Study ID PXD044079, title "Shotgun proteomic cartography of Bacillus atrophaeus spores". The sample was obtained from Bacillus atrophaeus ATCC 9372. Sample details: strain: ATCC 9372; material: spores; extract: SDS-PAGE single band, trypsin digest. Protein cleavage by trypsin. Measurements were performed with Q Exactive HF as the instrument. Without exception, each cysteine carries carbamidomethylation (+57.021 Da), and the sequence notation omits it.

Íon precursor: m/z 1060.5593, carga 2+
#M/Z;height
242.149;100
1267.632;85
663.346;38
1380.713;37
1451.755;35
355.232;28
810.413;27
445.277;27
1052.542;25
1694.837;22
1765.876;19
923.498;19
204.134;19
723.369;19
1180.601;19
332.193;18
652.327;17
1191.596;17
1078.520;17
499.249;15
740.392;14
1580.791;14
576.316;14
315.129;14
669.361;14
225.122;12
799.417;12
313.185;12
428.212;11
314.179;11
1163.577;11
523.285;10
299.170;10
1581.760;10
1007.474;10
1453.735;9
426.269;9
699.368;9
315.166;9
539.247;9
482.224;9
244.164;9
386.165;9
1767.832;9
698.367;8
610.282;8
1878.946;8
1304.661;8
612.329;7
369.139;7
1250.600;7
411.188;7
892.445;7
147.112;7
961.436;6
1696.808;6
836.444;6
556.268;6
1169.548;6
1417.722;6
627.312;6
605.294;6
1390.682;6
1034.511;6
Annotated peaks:
m/z 147.11: y1
m/z 204.13: y2
m/z 332.19: y3
m/z 445.28: y4
m/z 576.32: y5
m/z 663.35: y6
m/z 810.41: y7
m/z 923.50: y8
m/z 1052.54: y9
m/z 1180.60: y10
m/z 1267.63: y11
m/z 1380.71: y12
m/z 1451.76: y13
m/z 1580.79: y14
m/z 1694.84: y15
m/z 1765.88: y16
m/z 1878.95: y17
m/z 242.15: b2
m/z 355.23: b3
m/z 426.27: b4
m/z 669.36: b6
m/z 740.39: b7
m/z 314.18: y3-H2O
m/z 315.17: y3-NH3
m/z 1163.58: y10-NH3
m/z 1250.60: y11-NH3
m/z 225.12: b2-NH3
m/z 523.29: b5-NH3
m/z 652.33: b6-NH3
m/z 723.37: b7-NH3
m/z 836.44: b8-NH3
m/z 299.17: IAN internal
m/z 313.19: QIA internal
m/z 315.13: ANE internal
m/z 386.17: ANEA internal
m/z 428.21: IANE internal
Match: LQIANEAISQELFSMLQGK (0.99)
PTMs: none
Monoisotopic mass: 2119.0983 Da
Matched intensity: 76%
Protein match: Na+-efflux ABC transporter (ATP-binding protein) (BATR1942_02570, A0ABM5LU78)
Protein positions: 254-272
Neutral mass: 2119.104 Da
Residues the ladder does not order: L1-Q2